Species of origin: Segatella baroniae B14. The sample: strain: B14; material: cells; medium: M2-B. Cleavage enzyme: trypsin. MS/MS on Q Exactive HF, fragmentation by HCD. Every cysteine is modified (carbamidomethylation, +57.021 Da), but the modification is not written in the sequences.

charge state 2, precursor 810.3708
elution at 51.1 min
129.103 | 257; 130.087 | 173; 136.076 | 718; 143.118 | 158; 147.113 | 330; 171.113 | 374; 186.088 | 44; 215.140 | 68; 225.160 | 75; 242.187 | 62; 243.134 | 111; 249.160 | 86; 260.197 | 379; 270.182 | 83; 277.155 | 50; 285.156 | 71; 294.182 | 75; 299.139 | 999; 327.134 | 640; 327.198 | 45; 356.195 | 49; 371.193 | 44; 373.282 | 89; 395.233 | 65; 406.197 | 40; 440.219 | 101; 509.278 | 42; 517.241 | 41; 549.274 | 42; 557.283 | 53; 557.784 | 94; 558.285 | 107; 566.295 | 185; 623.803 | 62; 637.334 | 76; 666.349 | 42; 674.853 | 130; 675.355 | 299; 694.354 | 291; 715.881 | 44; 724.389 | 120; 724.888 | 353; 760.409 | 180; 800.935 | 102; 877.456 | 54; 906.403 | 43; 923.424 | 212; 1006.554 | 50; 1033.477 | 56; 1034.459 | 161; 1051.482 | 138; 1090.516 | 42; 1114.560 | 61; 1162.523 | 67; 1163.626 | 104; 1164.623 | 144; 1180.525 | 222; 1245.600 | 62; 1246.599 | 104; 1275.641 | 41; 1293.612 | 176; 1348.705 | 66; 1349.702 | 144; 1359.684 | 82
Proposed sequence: YYLEQNDGAGNTFK (secure, 99%)
Mods: none
Error: +0.4 ppm
Explained intensity: 58%
Cleavages seen: 11 of 13
Protein's organism: Segatella baroniae
Residues the ladder does not order: N6-D7
Fragment matches: 129.10: y1-H2O, 130.09: y1-NH3, 136.08: imm. Y, 147.11: y1, 186.09: internal GAG, 215.14: internal LE-CO, 243.13: internal LE, 277.16: y2-NH3, 294.18: y2, 299.14: a2, 327.13: b2, 371.19: internal LEQ, 395.23: y3, 406.20: internal YLE, 440.22: b3, 509.28: y4, 517.24: y10-H2O^2, 549.27: y5-NH3, 566.30: y5, 637.33: y6, 694.35: y7, 906.40: y9-NH3, 923.42: y9, 1033.48: y10-H2O, 1034.46: y10-NH3, 1051.48: y10, 1162.52: y11-H2O, 1180.53: y11, 1293.61: y12